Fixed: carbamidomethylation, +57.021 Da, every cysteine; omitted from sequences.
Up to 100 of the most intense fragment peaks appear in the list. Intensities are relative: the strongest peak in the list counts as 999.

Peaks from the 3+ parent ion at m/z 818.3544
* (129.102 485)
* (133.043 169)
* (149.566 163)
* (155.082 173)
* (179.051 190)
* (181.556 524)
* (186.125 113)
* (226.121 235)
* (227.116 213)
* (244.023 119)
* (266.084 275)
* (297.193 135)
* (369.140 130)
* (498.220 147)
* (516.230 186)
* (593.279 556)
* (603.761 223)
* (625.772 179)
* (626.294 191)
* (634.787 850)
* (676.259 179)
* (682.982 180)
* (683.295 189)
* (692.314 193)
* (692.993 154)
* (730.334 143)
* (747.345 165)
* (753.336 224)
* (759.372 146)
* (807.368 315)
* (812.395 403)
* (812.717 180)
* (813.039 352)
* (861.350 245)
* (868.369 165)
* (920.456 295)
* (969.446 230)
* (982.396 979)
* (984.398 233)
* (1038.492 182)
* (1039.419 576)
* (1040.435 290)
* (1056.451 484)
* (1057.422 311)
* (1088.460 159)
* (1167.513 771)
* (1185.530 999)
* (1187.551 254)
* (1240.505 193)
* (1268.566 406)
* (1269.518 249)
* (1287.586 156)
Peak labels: y11 (1185.530), b7 (982.396), b10^2 (634.787), b9 (1167.513), b8 (1039.419), b10 (1268.566), y2 (266.084), y7 (861.350), int. PGA (226.121), b17^2 (969.446), b2-17 (227.116), y1 (179.051), y4 (516.230), b10-18^2 (625.772), y5 (676.259), int. PG (155.082), imm(C(cam)) (133.043), b13^2 (747.345), y4-18 (498.220), int. ACH (369.140), int. GK (186.125)
Top hit: SRYWCNDGKTPGAVNACHLSC (prob. 99%)
Theoretical neutral mass: 2452.0471 Da
Backbone bonds with an ion: 10 of 20
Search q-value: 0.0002
Stretches of unproven order: S1-D7, P11-A13, N15-A16, H18-L19

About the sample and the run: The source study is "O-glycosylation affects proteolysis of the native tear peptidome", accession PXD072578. The specimen is from Homo sapiens. Enzyme field: none; sample not digested. Spectra were acquired by HCD fragmentation; the instrument was Orbitrap Eclipse.